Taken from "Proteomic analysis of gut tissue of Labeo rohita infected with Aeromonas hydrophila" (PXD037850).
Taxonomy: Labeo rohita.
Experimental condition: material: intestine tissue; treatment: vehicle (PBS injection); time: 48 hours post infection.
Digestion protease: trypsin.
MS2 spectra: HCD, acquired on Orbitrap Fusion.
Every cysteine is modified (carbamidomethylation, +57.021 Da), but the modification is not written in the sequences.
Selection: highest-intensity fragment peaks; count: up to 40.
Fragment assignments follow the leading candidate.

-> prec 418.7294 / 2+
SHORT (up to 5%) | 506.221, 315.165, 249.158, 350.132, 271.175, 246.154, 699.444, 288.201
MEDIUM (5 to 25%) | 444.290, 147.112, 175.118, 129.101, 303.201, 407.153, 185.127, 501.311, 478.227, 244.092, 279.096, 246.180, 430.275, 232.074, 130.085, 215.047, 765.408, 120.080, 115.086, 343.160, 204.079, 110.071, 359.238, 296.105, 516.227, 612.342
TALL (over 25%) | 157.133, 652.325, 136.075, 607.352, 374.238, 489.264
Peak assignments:
147.11	y1
246.18	y2
303.20	y3
374.24	y4
489.26	y5
652.33	y6
765.41	y7
185.13	b2
129.10	y1-H2O
130.09	y1-NH3
157.13	a2
244.09	internal-DAG
279.10	internal-YD
343.16	internal-DAGV
350.13	internal-YDA
407.15	internal-YDAG
136.08	immonium Y
Candidates:
#1 ALYDAGVK (99%)
Mods: none
Formula: C38H61N9O12
Error: +0.3 ppm
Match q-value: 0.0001
Precursor neutral mass: 835.444 Da
Order not fixed by the main ion series: none